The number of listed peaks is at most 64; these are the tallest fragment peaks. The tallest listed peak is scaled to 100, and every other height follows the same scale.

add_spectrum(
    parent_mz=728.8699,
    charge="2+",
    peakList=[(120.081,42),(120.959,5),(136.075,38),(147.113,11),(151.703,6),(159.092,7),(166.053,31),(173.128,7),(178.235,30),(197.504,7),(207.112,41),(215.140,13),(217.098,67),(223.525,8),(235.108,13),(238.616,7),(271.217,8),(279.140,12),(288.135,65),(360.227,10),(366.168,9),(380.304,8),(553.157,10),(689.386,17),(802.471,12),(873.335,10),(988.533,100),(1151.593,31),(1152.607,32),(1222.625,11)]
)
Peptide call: FSAYGEIESINVK
Certainty: 0.99
Next best: -
Modified residues: none; Explained intensity: 68%; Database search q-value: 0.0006; Observed mass: 1455.725 Da
Peak annotations:
* 120.081 = F immonium
* 136.075 = Y immonium
* 147.113 = y(1)
* 207.112 = a(2)
* 217.098 = b(2)-H2O
* 235.108 = b(2)
* 288.135 = b(3)-H2O
* 360.227 = y(3)
* 689.386 = y(6)
* 802.471 = y(7)
* 988.533 = y(9)
* 1151.593 = y(10)
* 1222.625 = y(11)

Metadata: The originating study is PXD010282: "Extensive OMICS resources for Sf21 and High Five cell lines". Organisms in this study: Spodoptera frugiperda and Trichoplusia ni. Sample details: strain: High Five; material: cells; extract: tryptic peptides, high pH reversed-phase prefractionated; method: MaxQuant Andromeda peak list, HCD FTMS. The proteins were cleaved with trypsin. The software merged each recognised isotope cluster into one peak at charge 1.